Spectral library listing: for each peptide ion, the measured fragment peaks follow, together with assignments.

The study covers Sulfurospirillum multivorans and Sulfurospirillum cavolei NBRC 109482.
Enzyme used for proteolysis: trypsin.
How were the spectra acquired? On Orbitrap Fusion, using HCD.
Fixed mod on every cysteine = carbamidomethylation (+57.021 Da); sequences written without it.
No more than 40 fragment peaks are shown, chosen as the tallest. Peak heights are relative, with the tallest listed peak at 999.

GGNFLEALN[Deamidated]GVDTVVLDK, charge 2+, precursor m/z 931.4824
	1060.553 [999] [y10+]
	444.224 [489]
	1173.637 [476] [y11+]
	1244.675 [430] [y12+]
	229.093 [366] [b3+]
	474.293 [350] [y4+]
	1373.718 [327] [y13+]
	348.167 [325] [a4+]
	376.162 [301] [b4+]
	945.526 [275] [y9+]
	375.224 [240] [y3+]
	674.409 [180] [y6+]
	262.140 [176] [y2+]
	472.220 [170] [b5-NH3+]
	672.298 [148] [b7-NH3+]
	489.246 [133] [b5+]
	789.437 [132] [y7+]
	573.267 [131]
	461.253 [126] [a5+]
	689.326 [122] [b7+]
	686.334 [113]
	147.113 [106] [y1+]
	569.257 [105]
	1486.802 [103] [y14+]
	331.140 [103]
	1355.706 [96] [y13-H2O+]
	555.257 [96]
	587.267 [90]
	644.304 [89]
	120.081 [88] [imm. F]
	272.160 [85]
	618.289 [82] [b6+]
	799.421 [79]
	129.102 [79] [y1-H2O+]
	601.261 [75] [b6-NH3+]
	573.361 [73] [y5+]
	802.410 [72] [b8+]
	173.452 [72]
	416.230 [72]
	233.165 [71]
Certainty: 0.99

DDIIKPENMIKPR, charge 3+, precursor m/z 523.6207
	129.102 [999]
	492.769 [959] [y8++]
	984.531 [836] [y8+]
	556.816 [767] [y9++]
	199.181 [443] [internal-II-CO]
	400.267 [418] [y3+]
	513.351 [405] [y4+]
	819.422 [385]
	344.145 [350] [b3+]
	231.061 [296] [b2+]
	272.172 [288] [y2+]
	613.358 [275] [y10++]
	185.056 [227]
	120.081 [220]
	201.123 [207] [internal-DI-CO]
	203.066 [196] [a2+]
	136.076 [196]
	470.316 [180]
	175.119 [179] [y1+]
	147.113 [167]
	758.435 [167] [y6+]
	185.165 [158]
	173.453 [154]
	227.175 [150] [internal-II]
	242.186 [149] [internal-IK]
	727.472 [147]
	669.901 [146] [y11++]
	548.303 [140] [y9-NH3++]
	644.392 [136] [y5+]
	925.463 [128] [b8+]
	173.092 [108]
	479.261 [108]
	130.086 [105]
	215.139 [105]
	229.118 [102] [internal-DI]
	887.478 [100] [y7+]
	967.503 [95] [y8-NH3+]
	143.118 [91]
	485.278 [90] [y12+++]
	316.150 [90] [a3+]
Certainty: 0.99